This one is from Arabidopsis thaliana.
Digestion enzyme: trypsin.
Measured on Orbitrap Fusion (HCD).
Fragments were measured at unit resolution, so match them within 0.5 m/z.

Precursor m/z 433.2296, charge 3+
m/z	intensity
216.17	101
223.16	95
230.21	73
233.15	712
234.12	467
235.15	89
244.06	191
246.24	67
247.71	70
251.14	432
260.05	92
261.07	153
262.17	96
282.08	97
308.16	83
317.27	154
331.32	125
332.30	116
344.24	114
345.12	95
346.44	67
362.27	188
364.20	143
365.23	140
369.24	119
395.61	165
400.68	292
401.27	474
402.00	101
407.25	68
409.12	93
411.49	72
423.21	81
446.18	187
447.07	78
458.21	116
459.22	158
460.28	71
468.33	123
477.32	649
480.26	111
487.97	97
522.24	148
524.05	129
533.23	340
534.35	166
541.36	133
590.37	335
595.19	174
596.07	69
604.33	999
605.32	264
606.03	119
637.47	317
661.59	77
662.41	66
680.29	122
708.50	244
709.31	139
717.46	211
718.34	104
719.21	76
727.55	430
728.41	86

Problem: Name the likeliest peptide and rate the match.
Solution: LHGVDDAIDKSK
Assignment confidence: 99%
Alternative assignments: none close

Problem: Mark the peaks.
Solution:
216.17,y(2)-18
223.16,a(2)
233.15,b(2)-18
234.12,y(2)
251.14,b(2)
308.16,b(3)
331.32,y(6)^2+
362.27,y(3)
407.25,b(4)
411.49,b(8)^2+
446.18,y(8)^2+
477.32,y(4)
522.24,b(5)
533.23,b(10)^2+
590.37,y(5)

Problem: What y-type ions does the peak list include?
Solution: y2, y3, y4, y5, y6 and y8.

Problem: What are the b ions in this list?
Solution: b2, b3, b4, b5, b8 and b10.

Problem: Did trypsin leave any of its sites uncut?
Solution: 1 missed: after K10.

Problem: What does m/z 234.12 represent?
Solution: m/z 234.12: y(2), the last 2 residues (SK), charge 1+.